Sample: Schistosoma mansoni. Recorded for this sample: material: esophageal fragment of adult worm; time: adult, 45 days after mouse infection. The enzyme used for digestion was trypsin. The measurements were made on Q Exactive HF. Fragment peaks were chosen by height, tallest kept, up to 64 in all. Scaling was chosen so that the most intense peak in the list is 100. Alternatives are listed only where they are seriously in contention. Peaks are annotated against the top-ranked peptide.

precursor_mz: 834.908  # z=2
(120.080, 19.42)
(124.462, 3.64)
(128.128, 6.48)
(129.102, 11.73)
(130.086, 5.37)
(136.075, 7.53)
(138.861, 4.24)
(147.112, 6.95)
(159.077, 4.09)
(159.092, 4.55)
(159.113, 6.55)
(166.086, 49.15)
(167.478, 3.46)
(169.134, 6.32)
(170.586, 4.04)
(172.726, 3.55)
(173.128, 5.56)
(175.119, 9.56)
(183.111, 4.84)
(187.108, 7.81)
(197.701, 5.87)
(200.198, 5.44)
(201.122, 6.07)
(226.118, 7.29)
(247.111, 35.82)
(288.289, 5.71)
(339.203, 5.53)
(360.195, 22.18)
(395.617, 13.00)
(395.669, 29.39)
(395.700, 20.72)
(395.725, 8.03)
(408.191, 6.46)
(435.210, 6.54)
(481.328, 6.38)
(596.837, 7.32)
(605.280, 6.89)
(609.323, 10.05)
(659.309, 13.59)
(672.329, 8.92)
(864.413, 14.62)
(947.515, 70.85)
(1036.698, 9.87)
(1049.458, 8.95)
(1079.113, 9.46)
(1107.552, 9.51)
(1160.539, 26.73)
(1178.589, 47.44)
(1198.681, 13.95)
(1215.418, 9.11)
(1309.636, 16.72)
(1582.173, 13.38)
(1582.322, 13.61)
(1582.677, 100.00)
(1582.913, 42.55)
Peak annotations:
mz,ion
129.102,y_1-H2O
130.086,y_1-NH3
136.075,imm Y
147.112,y_1
183.111,b_2-CH4SO
247.111,b_2
339.203,int. PQL
360.195,b_3
609.323,y_5
947.515,y_8
1107.552,y_9
1178.589,y_10
1309.636,y_11
Ranking:
* VM[Oxidation]LMAC[Carbamidomethyl]PQLGELYK (prob. 99%)
PTMs: oxidation on M2 and carbamidomethylation on C6
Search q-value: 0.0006
Source protein: Putative p30 dbc protein (G4VSY1)
Location: 201-214
Organism: Schistosoma mansoni
Measured neutral mass: 1667.801 Da
Order taken from the database: V1-M2, P7-L9, G10-Y13